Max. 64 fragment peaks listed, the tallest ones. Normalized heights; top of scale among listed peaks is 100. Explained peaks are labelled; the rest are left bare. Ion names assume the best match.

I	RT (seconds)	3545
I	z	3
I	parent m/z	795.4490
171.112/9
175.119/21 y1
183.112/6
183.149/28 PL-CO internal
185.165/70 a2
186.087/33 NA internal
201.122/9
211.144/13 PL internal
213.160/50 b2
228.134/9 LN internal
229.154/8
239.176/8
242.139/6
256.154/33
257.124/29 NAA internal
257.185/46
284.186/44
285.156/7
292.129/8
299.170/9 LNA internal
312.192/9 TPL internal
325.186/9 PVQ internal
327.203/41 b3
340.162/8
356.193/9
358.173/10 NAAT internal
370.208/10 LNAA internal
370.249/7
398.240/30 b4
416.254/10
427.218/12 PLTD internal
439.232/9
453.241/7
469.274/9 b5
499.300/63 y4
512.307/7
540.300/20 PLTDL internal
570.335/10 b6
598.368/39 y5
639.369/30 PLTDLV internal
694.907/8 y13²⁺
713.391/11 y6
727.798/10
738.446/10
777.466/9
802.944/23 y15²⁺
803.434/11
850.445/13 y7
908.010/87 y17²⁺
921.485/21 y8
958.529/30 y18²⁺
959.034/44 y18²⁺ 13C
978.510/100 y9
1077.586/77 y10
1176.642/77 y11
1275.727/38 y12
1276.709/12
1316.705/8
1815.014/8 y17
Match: VLNAATPLTDLVVVGAHDVPVQR
Conf.: 99%
Modifications: none; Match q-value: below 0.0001; Protein: Hemagglutinin (MXAN_0411, Q1DF91); Protein's organism: Myxococcus xanthus; Order not fixed by the main ion series: V1-L2, P7-L8, T9-D10, P20-Q22

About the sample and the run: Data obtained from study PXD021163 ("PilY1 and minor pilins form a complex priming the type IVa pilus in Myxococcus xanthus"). The sample under study is from Myxococcus xanthus DK 1622. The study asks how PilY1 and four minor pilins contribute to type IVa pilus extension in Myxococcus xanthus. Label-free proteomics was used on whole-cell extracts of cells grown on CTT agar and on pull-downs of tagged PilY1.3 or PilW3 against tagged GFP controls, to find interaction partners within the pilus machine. Recorded for this sample: strain: DK1622 derivative. Protease: trypsin. The peptides were measured on Q Exactive.